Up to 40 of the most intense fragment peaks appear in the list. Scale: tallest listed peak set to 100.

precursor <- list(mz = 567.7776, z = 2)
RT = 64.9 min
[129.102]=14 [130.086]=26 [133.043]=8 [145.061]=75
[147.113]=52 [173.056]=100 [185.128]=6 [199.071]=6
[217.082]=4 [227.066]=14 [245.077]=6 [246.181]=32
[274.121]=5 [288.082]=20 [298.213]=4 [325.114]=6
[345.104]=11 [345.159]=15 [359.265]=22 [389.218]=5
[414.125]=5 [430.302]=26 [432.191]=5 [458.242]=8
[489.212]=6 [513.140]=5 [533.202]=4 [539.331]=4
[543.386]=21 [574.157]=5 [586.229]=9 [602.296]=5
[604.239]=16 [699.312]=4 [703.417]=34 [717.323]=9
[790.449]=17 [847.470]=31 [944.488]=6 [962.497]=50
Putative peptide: [Carbamyl]-EDGSC[Carbamidomethyl]LALVK
Estimated confidence: 0.90
Modified residues: carbamylation on the N-terminus and carbamidomethylation on C5; Elemental formula: C46H79N13O18S; Precursor error: +1.7 ppm; Order not shown by the fragments: none
Ion assignments:
m/z 147.11: y1
m/z 246.18: y2
m/z 359.27: y3
m/z 430.30: y4
m/z 543.39: y5
m/z 703.42: y6
m/z 790.45: y7
m/z 847.47: y8
m/z 962.50: y9
m/z 173.06: b1
m/z 288.08: b2
m/z 345.10: b3
m/z 129.10: y1-H2O
m/z 130.09: y1-NH3
m/z 944.49: y9-H2O
m/z 414.13: b4-H2O
m/z 574.16: b5-H2O
m/z 145.06: a1
m/z 185.13: int. LA
m/z 274.12: int. C[Carbamidomethyl]L
m/z 298.21: int. LAL
m/z 345.16: int. C[Carbamidomethyl]LA
m/z 432.19: int. SC[Carbamidomethyl]LA
m/z 458.24: int. C[Carbamidomethyl]LAL
m/z 133.04: imm C(cam)

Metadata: Proteolytic enzyme: trypsin. Precursors were fragmented using HCD; instrument: Orbitrap Exploris 480.